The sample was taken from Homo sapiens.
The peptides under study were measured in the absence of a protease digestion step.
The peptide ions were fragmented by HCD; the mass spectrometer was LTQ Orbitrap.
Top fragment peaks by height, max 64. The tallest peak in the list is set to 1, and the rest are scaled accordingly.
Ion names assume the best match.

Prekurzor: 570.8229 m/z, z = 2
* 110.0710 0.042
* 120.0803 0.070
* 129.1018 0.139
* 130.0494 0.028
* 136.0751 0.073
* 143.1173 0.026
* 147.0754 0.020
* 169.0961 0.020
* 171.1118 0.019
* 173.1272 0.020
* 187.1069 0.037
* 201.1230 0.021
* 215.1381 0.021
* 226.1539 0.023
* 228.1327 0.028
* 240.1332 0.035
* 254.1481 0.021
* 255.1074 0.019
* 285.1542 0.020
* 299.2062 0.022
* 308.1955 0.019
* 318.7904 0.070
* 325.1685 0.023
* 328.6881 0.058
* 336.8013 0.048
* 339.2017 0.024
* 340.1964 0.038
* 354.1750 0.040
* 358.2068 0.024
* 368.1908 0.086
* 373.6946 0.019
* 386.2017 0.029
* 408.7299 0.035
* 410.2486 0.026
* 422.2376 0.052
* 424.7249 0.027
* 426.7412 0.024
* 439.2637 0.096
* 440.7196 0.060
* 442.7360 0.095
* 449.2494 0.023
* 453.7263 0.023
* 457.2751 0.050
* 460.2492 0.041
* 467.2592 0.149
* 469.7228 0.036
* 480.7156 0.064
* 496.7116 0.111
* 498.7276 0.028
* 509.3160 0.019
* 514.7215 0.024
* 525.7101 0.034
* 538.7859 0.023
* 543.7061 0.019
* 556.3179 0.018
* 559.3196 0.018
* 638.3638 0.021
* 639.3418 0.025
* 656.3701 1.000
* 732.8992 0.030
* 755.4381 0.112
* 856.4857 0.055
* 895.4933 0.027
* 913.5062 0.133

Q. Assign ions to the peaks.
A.
460.2492,y4
559.3196,y5 +V
656.3701,y6 +P
328.6881,y6++
755.4381,y7 +V
856.4857,y8 +T
913.5062,y9 +G
228.1327,b3 +GGI
285.1542,b4 +G
386.2017,b5 +T
130.0494,y1-H2O
638.3638,y6-H2O
639.3418,y6-NH3
895.4933,y9-H2O
368.1908,b5-H2O
467.2592,b6-H2O
358.2068,a5
143.1173,int(GI-CO)
171.1118,int(GI)
173.1272,int(TV-CO)
201.1230,int(TV)
254.1481,int(PVG)
410.2486,int(PVGR)
509.3160,int(PVGRV)

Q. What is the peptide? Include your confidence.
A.
* GGIGTVPVGRVE, firm

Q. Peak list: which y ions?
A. y4, y5, y6, y7, y8 and y9.